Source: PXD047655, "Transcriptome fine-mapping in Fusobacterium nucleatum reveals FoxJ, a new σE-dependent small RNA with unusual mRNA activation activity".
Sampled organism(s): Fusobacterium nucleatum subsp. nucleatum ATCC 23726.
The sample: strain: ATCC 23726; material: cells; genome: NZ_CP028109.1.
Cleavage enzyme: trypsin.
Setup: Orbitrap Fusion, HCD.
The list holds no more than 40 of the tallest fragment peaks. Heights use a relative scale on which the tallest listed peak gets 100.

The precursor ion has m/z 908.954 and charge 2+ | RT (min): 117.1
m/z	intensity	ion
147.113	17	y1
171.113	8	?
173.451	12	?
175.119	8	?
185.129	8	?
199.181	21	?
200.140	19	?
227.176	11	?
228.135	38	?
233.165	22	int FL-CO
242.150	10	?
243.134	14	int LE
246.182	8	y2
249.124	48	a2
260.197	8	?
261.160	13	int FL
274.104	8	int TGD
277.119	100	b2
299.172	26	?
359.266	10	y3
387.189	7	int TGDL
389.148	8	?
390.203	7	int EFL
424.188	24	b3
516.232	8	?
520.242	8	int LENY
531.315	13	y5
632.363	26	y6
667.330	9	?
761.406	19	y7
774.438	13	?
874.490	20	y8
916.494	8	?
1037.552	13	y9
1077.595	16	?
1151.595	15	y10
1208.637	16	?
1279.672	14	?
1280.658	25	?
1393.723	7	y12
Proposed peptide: FEFLENYLETGDLVK
Conf.: high, 99%
Lower-ranked matches: none found
Mods: none | Elemental formula: C85H125N17O27 | Theoretical neutral mass: 1815.8931 Da | Matched intensity: 58% | Bonds covered: 11 of 14 | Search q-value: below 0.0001 | Protein match: Penicillin-binding protein, 1A family (HMPREF0397_2079, D5RFU4) | Position in protein: 619-633 | Precursor neutral mass: 1815.893 Da | Order not fixed by the main ion series: F1-E2, L4-E5, G11-D12